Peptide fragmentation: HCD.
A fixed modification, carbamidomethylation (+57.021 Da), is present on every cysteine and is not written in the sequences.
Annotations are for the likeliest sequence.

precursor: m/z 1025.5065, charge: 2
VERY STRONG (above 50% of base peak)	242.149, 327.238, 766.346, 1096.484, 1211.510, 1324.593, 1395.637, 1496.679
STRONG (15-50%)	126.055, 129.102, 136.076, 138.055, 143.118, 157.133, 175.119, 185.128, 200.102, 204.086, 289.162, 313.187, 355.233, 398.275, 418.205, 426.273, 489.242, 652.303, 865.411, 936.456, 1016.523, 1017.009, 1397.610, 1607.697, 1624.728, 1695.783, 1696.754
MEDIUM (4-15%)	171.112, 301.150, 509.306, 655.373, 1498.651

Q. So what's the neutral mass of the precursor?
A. 2048.998 Da, i.e. (m/z − 1.00728) × 2.

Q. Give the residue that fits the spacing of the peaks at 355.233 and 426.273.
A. The gap amounts to 71.040; the matching residue is alanine (A) at residue mass 71.037.

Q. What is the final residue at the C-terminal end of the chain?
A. The residue is arginine (R).

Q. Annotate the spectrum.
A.
175.119,y1 +R
289.162,y2 +N
418.205,y3 +E
489.242,y4 +A
652.303,y5 +Y
766.346,y6 +N
865.411,y7 +V
936.456,y8 +A
1096.484,y9 +C
1211.510,y10 +D
1324.593,y11 +L
1395.637,y12 +A
1496.679,y13 +T
1624.728,y14 +Q
1695.783,y15 +A
185.128,b2 +AL
242.149,b3 +G
355.233,b4 +I
426.273,b5 +A
655.373,b7 +QT
1607.697,y14-NH3
157.133,a2
327.238,a4
398.275,a5
143.118,internal LG-CO
171.112,internal LG
200.102,internal AQ
301.150,internal AQT
313.187,internal IAQ
136.076,Imm-Y

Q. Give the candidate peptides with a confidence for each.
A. ALGIAQTALDCAVNYAENR
How sure: 99%
Alternative assignments: none in contention

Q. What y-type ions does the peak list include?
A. y1, y2, y3, y4, y5, y6, y7, y8, y9, y10, y11, y12, y13, y14 and y15.

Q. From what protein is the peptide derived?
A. Short-chain specific acyl-CoA dehydrogenase, mitochondrial (ACADS, P16219), residues 279 to 297.

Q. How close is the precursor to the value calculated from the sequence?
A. Taking 1025.5047 as the calculated m/z, the error equals +1.7 ppm.

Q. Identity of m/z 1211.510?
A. The peak at m/z 1211.510 comes from y10, that is, the last 10 residues (DCAVNYAENR), charge 1+.